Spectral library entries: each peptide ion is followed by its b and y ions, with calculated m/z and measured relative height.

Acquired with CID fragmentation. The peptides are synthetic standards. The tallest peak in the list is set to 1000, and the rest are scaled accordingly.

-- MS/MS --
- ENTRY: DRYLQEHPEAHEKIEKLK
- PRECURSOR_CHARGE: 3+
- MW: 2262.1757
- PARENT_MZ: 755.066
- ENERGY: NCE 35
260.197 , 69 y2;
272.135 , 28 b2;
388.292 , 69 y3;
435.199 , 42 b3;
471.725 , 208 b7^2;
512.811 , 28 y8^2;
517.334 , 56 y4;
520.251 , 28 b8^2;
548.283 , 153 b4;
584.773 , 264 b9^2;
612.851 , 83 y10^2;
620.291 , 264 b10^2;
630.419 , 153 y5;
661.377 , 1000 y11^2;
676.341 , 153 b5;
688.821 , 292 b11^2;
729.907 , 333 y12^2;
758.513 , 28 y6;
794.428 , 42 y13^2;
805.384 , 458 b6;
817.390 , 194 b13^2;
858.457 , 28 y14^2;
873.932 , 97 b14^2;
887.556 , 139 y7;
914.999 , 97 y15^2;
938.453 , 458 b15^2;
942.443 , 889 b7;
996.531 , 125 y16^2;
1002.500 , 444 b16^2;
1024.615 , 153 y8;
1059.042 , 361 b17^2;
1074.582 , 14 y17^2;
1095.652 , 111 y9;
1168.538 , 83 b9;
1224.695 , 42 y10;
1239.575 , 69 b10;
1321.747 , 97 y11;
1505.677 , 14 b12

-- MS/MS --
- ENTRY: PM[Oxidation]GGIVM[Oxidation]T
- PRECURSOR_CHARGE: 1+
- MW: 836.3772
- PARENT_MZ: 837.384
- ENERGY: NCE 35
245.095 , 50 b2;
267.101 , 50 y2;
302.117 , 50 b3;
359.138 , 120 b4;
366.169 , 90 y3;
472.222 , 530 b5;
479.253 , 80 y4;
571.291 , 1000 b6;
593.296 , 220 y6;
718.326 , 830 b7;
740.332 , 60 y7

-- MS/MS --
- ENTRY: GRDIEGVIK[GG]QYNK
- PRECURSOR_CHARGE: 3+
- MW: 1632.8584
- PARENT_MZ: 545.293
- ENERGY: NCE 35
261.156 , 110 y2;
286.145 , 10 b5^2;
314.656 , 10 b6^2;
329.157 , 40 b3;
364.190 , 170 b7^2;
397.711 , 310 y5^2;
420.732 , 60 b8^2;
424.219 , 180 y3;
442.241 , 60 b4;
454.253 , 720 y6^2;
503.788 , 70 y7^2;
552.278 , 160 y4;
571.283 , 220 b5;
596.820 , 50 y9^2;
605.831 , 120 b10^2;
628.305 , 250 b6;
653.362 , 20 y10^2;
687.362 , 120 b11^2;
710.875 , 30 y11^2;
727.373 , 1000 b7;
744.384 , 180 b12^2;
794.416 , 500 y5;
840.457 , 420 b8;
907.500 , 190 y6;
1082.595 , 10 b9

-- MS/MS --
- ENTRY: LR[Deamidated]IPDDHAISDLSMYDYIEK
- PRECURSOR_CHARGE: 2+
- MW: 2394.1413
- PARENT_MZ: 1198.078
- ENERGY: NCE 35
384.261 , 30 b3;
389.239 , 20 y3;
552.303 , 160 y4;
560.293 , 20 b10^2;
667.330 , 50 y5;
711.367 , 10 b6;
717.865 , 20 b13^2;
830.393 , 40 y6;
842.898 , 80 y14^2;
848.426 , 30 b7;
864.917 , 10 b15^2;
900.411 , 50 y15^2;
919.463 , 10 b8;
961.434 , 50 y7;
1003.962 , 10 b17^2;
1006.451 , 1000 y17^2;
1032.547 , 60 b9;
1048.466 , 150 y8;
1062.993 , 950 y18^2;
1119.579 , 30 b10;
1125.025 , 50 b19^2;
1141.536 , 20 y19^2;
1161.550 , 270 y9;
1234.606 , 100 b11;
1276.577 , 100 y10;
1347.690 , 30 b12;
1363.609 , 410 y11;
1476.693 , 70 y12;
1547.730 , 220 y13;
1565.763 , 20 b14;
1684.789 , 170 y14;
1728.826 , 10 b15;
1799.816 , 160 y15;
1843.853 , 50 b16

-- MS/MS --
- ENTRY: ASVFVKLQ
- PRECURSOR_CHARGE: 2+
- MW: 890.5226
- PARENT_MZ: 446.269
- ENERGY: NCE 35
147.076 , 43 y1;
159.076 , 43 b2;
258.145 , 106 b3;
260.160 , 43 y2;
367.234 , 851 y6^2;
388.255 , 213 y3;
405.213 , 170 b4;
410.750 , 43 y7^2;
487.324 , 511 y4;
504.282 , 85 b5;
632.377 , 128 b6;
634.392 , 1000 y5;
733.461 , 170 y6;
745.461 , 64 b7

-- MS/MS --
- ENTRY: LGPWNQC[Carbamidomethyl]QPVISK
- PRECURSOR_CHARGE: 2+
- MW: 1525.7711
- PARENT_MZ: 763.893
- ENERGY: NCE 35
234.145 , 70 y2;
347.229 , 90 y3;
454.245 , 20 b4;
543.350 , 280 y5;
568.288 , 30 b5;
671.409 , 40 y6;
678.840 , 1000 y11^2;
696.346 , 20 b6;
707.351 , 130 y12^2;
831.439 , 160 y7;
856.377 , 10 b7;
959.498 , 100 y8;
984.436 , 90 b8;
1073.541 , 160 y9;
1180.557 , 90 b10;
1259.620 , 30 y10;
1293.641 , 160 b11;
1380.673 , 20 b12

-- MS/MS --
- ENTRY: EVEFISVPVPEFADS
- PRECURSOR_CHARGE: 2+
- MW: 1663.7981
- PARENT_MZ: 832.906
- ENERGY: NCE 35
358.161 , 10 b3;
439.182 , 20 y4;
505.229 , 30 b4;
618.313 , 150 b5;
665.278 , 440 y6;
705.345 , 110 b6;
764.346 , 20 y7;
804.414 , 640 b7;
861.399 , 1000 y8;
960.467 , 180 y9;
1000.535 , 160 b9;
1047.499 , 310 y10;
1160.583 , 40 y11;
1226.630 , 30 b11;
1307.652 , 10 y12;
1373.699 , 10 b12;
1444.736 , 20 b13